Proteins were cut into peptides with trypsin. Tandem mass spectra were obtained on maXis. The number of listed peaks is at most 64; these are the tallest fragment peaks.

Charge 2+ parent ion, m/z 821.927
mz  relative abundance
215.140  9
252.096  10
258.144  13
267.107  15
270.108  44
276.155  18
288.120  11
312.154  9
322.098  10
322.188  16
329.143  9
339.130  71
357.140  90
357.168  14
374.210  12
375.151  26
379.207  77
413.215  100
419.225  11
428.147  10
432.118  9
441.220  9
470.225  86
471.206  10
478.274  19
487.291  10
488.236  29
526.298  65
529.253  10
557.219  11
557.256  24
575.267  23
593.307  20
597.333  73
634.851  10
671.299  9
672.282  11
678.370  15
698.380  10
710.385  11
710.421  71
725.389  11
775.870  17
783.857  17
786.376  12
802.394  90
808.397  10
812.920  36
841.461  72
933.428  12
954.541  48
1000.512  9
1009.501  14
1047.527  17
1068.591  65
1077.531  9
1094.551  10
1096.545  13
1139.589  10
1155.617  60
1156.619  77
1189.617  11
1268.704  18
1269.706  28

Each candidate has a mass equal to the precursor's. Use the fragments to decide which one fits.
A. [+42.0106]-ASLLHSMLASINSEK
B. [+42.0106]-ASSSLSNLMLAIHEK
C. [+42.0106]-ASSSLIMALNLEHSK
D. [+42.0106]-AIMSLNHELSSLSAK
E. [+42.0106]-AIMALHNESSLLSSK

Select B ([+42.0106]-ASSSLSNLMLAIHEK).

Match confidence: 99%
Peak annotations: {"258.144": "y2-H2O", "267.107": "int(HE)", "270.108": "b3-H2O", "276.155": "y2", "288.120": "b3", "322.188": "int(AIH)", "357.140": "b4-H2O", "375.151": "b4", "413.215": "y3", "470.225": "b5-H2O", "488.236": "b5", "526.298": "y4", "557.256": "b6-H2O", "575.267": "b6", "597.333": "y5", "634.851": "y11²⁺", "671.299": "b7-H2O", "672.282": "b7-NH3", "678.370": "y12²⁺", "710.421": "y6", "802.394": "b8", "812.920": "p-H2O²⁺", "841.461": "y7", "933.428": "b9", "954.541": "y8", "1068.591": "y9", "1155.617": "y10", "1156.619": "y10 iso1", "1268.704": "y11"}